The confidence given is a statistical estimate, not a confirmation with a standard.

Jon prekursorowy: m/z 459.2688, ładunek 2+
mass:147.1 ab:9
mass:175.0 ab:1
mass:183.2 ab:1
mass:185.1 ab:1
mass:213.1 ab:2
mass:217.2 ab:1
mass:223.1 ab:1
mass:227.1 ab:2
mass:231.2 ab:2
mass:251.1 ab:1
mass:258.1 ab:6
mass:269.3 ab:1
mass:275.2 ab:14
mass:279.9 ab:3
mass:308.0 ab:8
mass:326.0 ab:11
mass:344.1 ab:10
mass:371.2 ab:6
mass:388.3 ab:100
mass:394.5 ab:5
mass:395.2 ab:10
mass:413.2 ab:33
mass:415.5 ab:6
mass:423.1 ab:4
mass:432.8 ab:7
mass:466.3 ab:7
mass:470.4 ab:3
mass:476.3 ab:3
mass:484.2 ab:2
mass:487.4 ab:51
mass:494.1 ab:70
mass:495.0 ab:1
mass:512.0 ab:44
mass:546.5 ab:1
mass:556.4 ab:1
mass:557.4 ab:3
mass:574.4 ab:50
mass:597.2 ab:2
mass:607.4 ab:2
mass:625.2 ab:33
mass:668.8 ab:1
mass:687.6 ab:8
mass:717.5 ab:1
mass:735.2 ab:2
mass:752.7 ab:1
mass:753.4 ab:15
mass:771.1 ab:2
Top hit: ETLSVLQK (0.99)
Molecular formula: C40H72N10O14 | Mass error: +0.1 ppm | Matched intensity: 58% | Bonds covered: 7 of 7 | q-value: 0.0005 | Protein: DNA topoisomerase 3 (topB, P96583) | Residues: 293-300 | Species: Bacillus subtilis | Observed mass: 916.523 Da | Residues the ladder does not order: none
Fragment ions:
ion	m/z
y1	147.1
y2	275.2
y3	388.3
y4	487.4
y5	574.4
y6	687.6
y7^2+	395.2
b3	344.1
y2-17	258.1
y3-17	371.2
y4-17	470.4
y5-17	557.4
b4-18	413.2
b7-18	753.4

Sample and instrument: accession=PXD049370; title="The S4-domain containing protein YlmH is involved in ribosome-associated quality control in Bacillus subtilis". The biological material was derived from Bacillus subtilis subsp. subtilis str. 168. Sample details: strain: 168; material: cells; medium: LB; extract: anti-FLAG affinity pull-down, in-gel tryptic digest. Enzymatic digestion was performed using trypsin. For these measurements the instrument was Q Exactive Plus. MS2 resolution: low (0.5 m/z tolerance).